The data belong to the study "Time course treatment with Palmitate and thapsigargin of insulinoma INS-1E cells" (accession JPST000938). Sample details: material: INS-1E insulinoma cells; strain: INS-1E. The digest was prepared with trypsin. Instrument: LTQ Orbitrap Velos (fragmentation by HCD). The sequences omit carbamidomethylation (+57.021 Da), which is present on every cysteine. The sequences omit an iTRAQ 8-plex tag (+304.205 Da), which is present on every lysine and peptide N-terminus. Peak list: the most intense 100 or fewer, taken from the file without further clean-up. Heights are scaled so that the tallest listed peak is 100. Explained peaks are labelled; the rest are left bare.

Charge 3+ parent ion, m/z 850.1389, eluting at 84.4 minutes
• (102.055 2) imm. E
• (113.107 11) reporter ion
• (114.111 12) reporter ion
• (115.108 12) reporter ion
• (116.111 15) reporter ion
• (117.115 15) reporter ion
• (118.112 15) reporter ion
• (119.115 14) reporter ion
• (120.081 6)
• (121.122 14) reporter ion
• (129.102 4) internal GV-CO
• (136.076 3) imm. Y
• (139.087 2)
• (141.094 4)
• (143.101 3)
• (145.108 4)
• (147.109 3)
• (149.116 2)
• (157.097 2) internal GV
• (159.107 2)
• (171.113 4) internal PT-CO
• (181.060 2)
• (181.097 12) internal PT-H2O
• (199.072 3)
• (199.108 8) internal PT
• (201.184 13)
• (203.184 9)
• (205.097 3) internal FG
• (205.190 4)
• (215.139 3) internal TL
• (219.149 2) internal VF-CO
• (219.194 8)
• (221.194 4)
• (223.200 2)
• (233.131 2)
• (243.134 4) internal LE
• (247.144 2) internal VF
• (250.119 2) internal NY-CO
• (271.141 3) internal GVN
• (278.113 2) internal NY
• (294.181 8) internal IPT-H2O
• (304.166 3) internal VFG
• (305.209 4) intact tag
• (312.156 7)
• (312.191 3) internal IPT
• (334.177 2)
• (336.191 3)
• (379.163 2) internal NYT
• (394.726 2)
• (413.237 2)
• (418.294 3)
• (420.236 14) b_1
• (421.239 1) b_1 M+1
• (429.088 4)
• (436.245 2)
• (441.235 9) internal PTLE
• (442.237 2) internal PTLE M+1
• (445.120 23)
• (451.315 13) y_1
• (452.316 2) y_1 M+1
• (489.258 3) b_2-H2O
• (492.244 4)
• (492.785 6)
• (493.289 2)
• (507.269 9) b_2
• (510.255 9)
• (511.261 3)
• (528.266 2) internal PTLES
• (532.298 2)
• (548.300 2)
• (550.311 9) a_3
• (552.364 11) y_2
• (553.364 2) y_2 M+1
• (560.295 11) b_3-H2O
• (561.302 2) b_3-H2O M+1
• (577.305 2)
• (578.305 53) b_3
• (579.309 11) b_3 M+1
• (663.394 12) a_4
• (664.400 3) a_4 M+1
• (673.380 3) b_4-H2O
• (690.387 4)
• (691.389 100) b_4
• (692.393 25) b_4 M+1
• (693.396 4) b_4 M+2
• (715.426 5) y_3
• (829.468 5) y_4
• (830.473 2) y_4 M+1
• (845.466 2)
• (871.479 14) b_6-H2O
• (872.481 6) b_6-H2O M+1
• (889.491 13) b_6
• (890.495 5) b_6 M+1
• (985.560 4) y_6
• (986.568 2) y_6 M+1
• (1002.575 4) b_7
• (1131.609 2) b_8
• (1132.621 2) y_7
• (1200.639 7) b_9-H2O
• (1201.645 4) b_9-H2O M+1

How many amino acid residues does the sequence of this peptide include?
18 residues long.

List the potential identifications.
1. DSAIPTLESVVFGVNYTK	99%

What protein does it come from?
Family with sequence similarity 135, member A (Fam135a, A0A8I5ZQV8, Rattus norvegicus), residues 201 to 218.

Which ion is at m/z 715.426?
The signal at m/z 715.426 corresponds to y_3, namely the last 3 residues (YTK), charge 1+.

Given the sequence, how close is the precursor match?
Referenced to the computed m/z of 850.1421, the error is -3.8 ppm.

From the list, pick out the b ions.
b1, b2, b3, b4, b6, b7 and b8.